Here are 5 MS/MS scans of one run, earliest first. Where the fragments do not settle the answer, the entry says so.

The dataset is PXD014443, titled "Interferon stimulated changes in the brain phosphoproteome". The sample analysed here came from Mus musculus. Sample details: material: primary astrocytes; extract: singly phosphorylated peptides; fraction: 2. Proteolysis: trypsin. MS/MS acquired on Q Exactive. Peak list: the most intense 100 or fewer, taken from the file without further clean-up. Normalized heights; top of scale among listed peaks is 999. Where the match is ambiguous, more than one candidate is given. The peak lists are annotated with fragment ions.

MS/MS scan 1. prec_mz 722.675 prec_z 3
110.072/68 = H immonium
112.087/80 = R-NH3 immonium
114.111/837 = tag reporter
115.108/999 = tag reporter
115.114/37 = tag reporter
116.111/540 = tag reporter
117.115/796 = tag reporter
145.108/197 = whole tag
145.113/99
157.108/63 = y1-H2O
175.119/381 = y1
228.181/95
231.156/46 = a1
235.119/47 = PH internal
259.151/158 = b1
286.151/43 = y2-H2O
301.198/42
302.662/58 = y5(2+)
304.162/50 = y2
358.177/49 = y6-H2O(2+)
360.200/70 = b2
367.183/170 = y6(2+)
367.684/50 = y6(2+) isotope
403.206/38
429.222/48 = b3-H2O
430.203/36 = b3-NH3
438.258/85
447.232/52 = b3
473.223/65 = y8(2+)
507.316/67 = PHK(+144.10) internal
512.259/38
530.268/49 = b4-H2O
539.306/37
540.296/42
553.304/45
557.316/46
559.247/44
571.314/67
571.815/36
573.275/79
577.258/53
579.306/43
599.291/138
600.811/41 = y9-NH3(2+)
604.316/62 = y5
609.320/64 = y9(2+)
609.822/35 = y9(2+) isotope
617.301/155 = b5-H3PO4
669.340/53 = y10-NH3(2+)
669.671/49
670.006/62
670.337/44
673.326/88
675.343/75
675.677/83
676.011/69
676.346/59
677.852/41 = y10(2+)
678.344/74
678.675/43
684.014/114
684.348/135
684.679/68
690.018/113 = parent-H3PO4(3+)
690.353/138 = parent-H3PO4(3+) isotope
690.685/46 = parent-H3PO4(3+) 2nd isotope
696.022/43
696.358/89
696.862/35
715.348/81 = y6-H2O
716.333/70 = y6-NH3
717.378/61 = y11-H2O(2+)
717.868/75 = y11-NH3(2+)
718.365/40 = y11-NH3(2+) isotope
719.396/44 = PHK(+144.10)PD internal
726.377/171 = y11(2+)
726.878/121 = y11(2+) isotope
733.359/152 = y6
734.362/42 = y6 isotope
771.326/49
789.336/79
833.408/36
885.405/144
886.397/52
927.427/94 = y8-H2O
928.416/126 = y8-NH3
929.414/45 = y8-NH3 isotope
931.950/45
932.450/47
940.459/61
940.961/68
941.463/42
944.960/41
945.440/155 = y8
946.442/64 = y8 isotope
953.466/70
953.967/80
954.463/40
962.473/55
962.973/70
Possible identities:
  (+144.10)-NTSTS(+79.97)PHK(+144.10)PDEGSRER (0.90)
  (+144.10)-NTST(+79.97)SPHK(+144.10)PDEGSRER (0.05)
The doubt is over which residue is modified.
Calculated monoisotopic mass: 2165.0106 Da
Explained intensity: 69%
Backbone bonds with an ion: 11 of 15
Neutral mass: 2165.003 Da

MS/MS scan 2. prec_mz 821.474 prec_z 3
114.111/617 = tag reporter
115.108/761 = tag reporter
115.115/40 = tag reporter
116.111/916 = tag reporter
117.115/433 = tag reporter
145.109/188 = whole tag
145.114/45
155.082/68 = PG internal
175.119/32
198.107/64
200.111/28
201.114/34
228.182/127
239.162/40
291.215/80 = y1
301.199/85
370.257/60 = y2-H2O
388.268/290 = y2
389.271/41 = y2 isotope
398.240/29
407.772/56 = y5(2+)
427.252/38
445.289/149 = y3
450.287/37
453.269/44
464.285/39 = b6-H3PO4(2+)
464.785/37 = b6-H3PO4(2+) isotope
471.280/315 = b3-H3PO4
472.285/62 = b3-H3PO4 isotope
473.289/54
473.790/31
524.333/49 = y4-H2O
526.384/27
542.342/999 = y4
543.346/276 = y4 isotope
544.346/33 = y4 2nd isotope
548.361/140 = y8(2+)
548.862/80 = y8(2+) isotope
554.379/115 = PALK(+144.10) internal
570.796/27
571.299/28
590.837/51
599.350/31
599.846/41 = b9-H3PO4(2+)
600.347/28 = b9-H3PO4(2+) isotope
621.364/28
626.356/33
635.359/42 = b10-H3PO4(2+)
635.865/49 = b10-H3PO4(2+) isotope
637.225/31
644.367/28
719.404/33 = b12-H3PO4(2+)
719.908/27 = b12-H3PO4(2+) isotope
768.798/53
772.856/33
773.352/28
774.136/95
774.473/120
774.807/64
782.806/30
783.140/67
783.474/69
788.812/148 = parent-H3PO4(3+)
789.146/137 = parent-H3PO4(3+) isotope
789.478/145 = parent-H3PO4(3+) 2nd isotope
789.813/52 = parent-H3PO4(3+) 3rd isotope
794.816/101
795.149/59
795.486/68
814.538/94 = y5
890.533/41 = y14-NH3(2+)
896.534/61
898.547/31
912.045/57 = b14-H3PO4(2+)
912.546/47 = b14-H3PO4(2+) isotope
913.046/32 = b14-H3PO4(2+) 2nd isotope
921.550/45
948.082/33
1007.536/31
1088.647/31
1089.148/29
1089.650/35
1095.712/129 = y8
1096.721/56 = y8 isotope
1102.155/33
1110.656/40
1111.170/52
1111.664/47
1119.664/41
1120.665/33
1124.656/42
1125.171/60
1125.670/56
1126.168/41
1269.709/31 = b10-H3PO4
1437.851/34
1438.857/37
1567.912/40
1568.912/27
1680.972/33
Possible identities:
  (+144.10)-RTS(+79.97)PSK(+144.10)PSSAPALK(+144.10)PGPK(+144.10) (0.70)
  (+144.10)-RT(+79.97)SPSK(+144.10)PSSAPALK(+144.10)PGPK(+144.10) (0.20)
  (+144.10)-RTSPS(+79.97)K(+144.10)PSSAPALK(+144.10)PGPK(+144.10) (0.10)
The doubt is over which residue is modified.
Neutral mass: 2461.400 Da

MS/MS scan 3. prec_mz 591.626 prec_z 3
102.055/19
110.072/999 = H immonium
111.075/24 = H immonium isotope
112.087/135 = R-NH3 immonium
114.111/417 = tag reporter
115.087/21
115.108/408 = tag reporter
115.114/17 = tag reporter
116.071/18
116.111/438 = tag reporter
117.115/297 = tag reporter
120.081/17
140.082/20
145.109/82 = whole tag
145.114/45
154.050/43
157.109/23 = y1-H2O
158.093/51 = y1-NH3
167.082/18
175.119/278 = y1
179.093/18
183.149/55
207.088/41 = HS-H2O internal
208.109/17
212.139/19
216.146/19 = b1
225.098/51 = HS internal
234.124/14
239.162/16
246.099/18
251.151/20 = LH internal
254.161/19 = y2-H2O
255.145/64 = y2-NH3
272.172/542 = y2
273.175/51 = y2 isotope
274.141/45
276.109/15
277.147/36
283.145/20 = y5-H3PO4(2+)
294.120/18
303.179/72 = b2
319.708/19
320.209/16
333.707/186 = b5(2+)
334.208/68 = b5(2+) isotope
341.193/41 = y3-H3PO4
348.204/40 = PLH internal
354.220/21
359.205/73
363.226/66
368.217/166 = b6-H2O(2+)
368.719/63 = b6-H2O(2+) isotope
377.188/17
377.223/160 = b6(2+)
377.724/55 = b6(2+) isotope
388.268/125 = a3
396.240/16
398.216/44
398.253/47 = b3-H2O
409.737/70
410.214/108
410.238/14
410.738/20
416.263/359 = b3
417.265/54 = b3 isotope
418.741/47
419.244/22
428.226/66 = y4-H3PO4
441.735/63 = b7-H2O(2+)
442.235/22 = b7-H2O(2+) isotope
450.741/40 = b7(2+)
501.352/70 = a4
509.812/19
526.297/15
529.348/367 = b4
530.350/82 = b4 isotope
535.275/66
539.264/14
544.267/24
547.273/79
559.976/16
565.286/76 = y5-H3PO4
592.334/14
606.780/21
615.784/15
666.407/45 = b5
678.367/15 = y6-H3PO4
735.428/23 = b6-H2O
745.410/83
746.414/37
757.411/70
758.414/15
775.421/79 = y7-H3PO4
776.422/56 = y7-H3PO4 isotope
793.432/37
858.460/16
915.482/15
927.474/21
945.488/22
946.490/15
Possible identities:
  (+144.10)-ASLLHSM(+15.99)PLHSS(+79.97)PR (0.80)
  (+144.10)-ASLLHSM(+15.99)PLHS(+79.97)SPR (0.15)
The doubt is over which residue is modified.
Neutral mass: 1771.856 Da

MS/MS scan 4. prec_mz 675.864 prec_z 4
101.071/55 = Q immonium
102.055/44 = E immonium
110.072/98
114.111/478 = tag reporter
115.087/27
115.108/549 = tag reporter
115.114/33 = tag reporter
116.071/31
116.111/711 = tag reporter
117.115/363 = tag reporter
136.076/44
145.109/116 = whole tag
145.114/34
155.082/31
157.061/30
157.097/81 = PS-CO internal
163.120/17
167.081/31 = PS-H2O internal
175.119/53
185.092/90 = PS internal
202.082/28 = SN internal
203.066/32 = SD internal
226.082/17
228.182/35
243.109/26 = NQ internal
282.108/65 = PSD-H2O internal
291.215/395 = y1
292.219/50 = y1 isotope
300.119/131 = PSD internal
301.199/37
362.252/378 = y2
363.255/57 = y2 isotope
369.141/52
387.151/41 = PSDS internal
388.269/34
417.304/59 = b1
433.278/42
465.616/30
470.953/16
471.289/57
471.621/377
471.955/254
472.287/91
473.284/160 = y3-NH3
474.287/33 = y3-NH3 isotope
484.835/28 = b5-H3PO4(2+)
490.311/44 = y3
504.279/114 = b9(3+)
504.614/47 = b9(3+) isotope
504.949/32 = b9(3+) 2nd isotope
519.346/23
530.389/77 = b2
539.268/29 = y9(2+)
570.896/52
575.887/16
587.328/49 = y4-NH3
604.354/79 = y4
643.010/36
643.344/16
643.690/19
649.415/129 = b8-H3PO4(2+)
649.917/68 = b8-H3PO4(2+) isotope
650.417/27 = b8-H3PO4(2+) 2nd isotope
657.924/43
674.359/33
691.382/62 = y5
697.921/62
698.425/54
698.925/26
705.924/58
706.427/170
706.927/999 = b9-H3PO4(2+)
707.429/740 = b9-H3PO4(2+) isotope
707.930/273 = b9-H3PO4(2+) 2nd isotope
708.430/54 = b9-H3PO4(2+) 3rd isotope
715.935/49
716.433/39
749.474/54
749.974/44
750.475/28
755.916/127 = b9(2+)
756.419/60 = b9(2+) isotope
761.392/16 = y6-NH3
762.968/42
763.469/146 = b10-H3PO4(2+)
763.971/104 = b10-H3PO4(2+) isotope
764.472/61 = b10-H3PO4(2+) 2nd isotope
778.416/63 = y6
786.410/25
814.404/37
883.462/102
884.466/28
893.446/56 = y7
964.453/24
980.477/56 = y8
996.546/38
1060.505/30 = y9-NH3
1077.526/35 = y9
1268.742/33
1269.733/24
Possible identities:
  (+144.10)-K(+144.10)LPS(+79.97)K(+144.10)SLEDIPSDSSNQAK(+144.10) (0.98)
Calculated monoisotopic mass: 2699.4230 Da
Explained intensity: 75%
Backbone bonds with an ion: 12 of 18
Neutral mass: 2699.427 Da

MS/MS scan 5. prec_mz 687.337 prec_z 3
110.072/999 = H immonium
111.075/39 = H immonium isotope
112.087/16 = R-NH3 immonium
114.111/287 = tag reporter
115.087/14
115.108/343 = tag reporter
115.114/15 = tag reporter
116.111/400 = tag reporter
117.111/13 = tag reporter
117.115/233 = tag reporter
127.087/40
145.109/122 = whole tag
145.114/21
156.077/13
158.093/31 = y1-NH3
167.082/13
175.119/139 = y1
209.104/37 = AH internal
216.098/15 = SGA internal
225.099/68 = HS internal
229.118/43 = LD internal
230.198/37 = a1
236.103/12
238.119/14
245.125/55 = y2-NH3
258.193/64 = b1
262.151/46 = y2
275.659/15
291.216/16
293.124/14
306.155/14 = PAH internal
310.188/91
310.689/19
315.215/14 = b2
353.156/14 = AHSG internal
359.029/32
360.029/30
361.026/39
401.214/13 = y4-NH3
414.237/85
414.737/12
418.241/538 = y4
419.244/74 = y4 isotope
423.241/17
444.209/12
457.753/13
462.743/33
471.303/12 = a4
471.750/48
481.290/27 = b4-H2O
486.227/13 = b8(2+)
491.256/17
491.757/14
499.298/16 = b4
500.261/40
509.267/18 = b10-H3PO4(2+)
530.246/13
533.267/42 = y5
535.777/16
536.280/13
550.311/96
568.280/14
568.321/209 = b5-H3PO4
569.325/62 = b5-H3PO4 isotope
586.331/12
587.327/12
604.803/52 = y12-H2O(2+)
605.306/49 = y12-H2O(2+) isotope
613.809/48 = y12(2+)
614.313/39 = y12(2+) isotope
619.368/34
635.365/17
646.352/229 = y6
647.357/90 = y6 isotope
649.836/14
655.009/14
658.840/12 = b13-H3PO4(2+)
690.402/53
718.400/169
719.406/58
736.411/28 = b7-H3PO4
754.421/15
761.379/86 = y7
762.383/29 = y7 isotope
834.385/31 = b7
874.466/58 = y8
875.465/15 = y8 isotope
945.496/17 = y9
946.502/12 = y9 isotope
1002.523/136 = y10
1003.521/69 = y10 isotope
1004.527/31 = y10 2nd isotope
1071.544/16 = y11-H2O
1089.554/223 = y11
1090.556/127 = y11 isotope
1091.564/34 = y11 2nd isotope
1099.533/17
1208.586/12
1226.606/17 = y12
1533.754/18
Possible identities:
  (+144.10)-LGPSS(+79.97)PAHSGALDLDGVSR (0.98)
Calculated monoisotopic mass: 2058.9857 Da
Explained intensity: 81%
Backbone bonds with an ion: 14 of 18
Neutral mass: 2058.989 Da